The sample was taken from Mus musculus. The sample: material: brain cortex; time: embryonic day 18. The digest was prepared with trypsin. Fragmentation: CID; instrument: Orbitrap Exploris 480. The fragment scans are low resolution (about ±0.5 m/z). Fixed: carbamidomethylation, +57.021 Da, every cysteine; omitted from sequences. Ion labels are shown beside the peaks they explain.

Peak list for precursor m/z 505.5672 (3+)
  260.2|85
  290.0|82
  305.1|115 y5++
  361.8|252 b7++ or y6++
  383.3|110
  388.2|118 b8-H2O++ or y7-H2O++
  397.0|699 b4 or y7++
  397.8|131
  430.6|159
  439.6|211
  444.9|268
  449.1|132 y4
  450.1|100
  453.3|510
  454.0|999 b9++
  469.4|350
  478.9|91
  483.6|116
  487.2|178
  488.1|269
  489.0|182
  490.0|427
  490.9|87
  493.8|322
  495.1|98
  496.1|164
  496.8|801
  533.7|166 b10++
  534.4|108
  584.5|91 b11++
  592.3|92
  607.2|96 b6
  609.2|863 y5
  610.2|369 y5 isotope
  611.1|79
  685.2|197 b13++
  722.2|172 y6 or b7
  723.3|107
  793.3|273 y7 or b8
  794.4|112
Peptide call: GHDSPIN(deam)AICTNSK, favoured, 70%
Neutral mass: 1513.680 Da